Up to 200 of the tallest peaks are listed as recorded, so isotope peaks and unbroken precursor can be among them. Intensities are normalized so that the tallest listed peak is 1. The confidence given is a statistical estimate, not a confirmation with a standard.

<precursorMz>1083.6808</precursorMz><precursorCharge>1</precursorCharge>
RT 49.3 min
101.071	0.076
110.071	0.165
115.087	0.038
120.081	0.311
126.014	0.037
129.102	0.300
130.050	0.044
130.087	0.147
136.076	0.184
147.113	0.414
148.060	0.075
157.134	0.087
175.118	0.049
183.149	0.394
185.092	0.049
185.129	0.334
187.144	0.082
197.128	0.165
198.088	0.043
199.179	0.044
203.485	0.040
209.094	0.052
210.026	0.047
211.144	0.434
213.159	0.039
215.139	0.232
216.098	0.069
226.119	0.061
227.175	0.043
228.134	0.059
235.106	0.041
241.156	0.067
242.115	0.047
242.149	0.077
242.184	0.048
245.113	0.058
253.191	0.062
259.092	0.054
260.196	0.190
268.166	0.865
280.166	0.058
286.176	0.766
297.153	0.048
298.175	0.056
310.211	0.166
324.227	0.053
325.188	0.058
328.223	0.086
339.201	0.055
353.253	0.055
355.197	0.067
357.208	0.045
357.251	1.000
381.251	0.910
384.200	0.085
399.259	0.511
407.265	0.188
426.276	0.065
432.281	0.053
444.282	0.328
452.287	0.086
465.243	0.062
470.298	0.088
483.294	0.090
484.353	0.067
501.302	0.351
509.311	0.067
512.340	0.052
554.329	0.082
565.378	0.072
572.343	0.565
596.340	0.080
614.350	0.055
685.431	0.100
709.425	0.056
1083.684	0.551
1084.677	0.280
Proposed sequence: ALTLIAGSPLK
Assignment confidence: 0.99
Formula: C50H90N12O14; Explained intensity: 62%; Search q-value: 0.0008; Organism: Mus musculus
Matched peaks: 129.10 y1-H2O | 147.11 y1 | 157.13 a2 | 183.15 internal-PL-CO | 185.09 internal-SP | 185.13 b2 | 187.14 internal-LT-CO | 197.13 internal-LT-H2O | 198.09 internal-AGS-H2O | 199.18 internal-LI-CO | 211.14 internal-PL | 215.14 internal-LT | 216.10 internal-AGS | 227.18 internal-LI | 242.12 internal-GSP | 242.15 internal-IAG | 242.18 y2-H2O | 260.20 y2 | 280.17 internal-SPL-H2O | 286.18 b3 | 298.18 internal-SPL | 310.21 internal-LTL-H2O | 328.22 internal-LTL | 355.20 internal-GSPL | 357.25 y3 | 399.26 b4 | 444.28 y4 | 483.29 y5-H2O | 484.35 a5 | 501.30 y5 | 512.34 b5 | 554.33 y6-H2O | 565.38 b6-H2O | 572.34 y6 | 685.43 y7 | 709.43 b8-H2O | 1083.68 p

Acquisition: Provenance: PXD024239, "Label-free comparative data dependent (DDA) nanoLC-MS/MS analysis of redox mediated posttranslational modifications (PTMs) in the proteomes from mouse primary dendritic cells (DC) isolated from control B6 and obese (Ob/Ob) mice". Organism of origin: Mus musculus. Splenic dendritic cells (Flt3-L expanded) lysed; reduced (TCEP), alkylated (iodoacetamide), digested with Lys-C, trypsin and Glu-C; C18 desalted. Easy nLC 1000, 120 min gradient, Q Exactive HF positive DDA top15 HCD; technical duplicates. Proteins were proteolysed with trypsin. The instrument was Q Exactive HF.